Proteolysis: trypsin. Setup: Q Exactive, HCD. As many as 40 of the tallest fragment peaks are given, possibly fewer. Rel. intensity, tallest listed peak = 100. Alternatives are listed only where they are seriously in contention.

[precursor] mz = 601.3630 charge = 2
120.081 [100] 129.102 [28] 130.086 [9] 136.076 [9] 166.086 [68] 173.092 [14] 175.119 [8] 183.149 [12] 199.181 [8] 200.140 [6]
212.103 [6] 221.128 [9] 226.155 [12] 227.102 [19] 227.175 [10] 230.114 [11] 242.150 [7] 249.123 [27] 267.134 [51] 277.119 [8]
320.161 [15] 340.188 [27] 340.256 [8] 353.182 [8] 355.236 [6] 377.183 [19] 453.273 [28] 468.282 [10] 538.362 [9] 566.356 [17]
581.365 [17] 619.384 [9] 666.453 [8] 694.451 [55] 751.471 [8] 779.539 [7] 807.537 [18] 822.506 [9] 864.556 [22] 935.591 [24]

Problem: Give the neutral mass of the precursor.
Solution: Taking the proton mass 1.00728 off the m/z and then multiplying by 2 gives 1200.711 Da.

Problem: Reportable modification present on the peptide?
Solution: Negative.

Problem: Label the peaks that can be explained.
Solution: 120.08 -> Imm-F; 166.09 -> y1; 694.45 -> b6; 267.13 -> y2; 453.27 -> int(PEIL); 340.19 -> int(PEI); 249.12 -> y2-H2O; 935.59 -> b9; 864.56 -> b8; 377.18 -> y4-H2O; 227.10 -> int(PE); 807.54 -> b7; 581.37 -> b5; 566.36 -> int(PEILL); 320.16 -> y3-H2O; 173.09 -> int(AT); 226.16 -> b2; 230.11 -> int(GAT); 468.28 -> b4; 227.18 -> int(IL); 199.18 -> int(IL-CO); 666.45 -> a6; 242.15 -> int(IGA); 779.54 -> a7; 212.10 -> int(GAT-H2O); 355.24 -> int(LIGA)

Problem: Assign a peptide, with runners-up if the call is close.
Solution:
- KPEILLIGATF (0.99)

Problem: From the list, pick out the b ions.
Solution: b2, b4, b5, b6, b7, b8 and b9.

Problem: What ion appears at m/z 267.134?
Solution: The ion observed at m/z 267.134 is y2. It represents the last 2 residues (TF), charge 1+.

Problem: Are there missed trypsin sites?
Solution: Zero missed sites.

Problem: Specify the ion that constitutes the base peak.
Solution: m/z 120.081: Imm-F, the immonium ion of phenylalanine.